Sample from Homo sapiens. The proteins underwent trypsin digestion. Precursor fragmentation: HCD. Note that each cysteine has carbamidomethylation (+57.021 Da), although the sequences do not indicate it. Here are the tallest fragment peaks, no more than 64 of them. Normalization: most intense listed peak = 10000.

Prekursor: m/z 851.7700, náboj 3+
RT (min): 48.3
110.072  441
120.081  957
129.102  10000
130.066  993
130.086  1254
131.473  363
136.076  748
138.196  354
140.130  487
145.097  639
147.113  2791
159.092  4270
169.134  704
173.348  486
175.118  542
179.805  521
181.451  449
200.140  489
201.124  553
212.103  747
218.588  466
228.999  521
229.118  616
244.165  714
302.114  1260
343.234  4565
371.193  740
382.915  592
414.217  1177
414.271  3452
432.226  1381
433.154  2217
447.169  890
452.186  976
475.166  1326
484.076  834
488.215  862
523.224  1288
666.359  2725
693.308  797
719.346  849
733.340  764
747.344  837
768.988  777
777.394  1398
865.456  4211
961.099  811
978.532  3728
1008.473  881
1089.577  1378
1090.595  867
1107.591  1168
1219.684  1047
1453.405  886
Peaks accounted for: 147.113 -> y1, 343.234 -> y3, 414.271 -> y4, 666.359 -> y6, 865.456 -> y8, 978.532 -> y9, 1219.684 -> y11, 432.226 -> b4, 733.340 -> b6, 129.102 -> y1-H2O, 130.086 -> y1-NH3, 777.394 -> y7-NH3, 1089.577 -> y10-NH3, 414.217 -> b4-H2O, 145.097 -> a2, 200.140 -> internal-AK, 201.124 -> internal-LS, 229.118 -> internal-DL, 302.114 -> internal-WD, 433.154 -> internal-MWD, 110.072 -> H immonium, 159.092 -> W immonium
Likeliest peptide: TAKMWDLSSNQAIQIAQHDAPVK at M+1
Confidence: fairly confident, 90%
PTMs: none
Chemical formula: C111H178N32O35S
Share of listed intensity explained: 67%
Backbone bonds with an ion: 9 of 22
Protein match: mRNA export factor RAE1 (RAE1, P78406)
Location: 109-131
Stretches of unproven order: T1-M4, W5-D6, L7-A12, I13-Q14, A16-Q17, H18-D19, P21-V22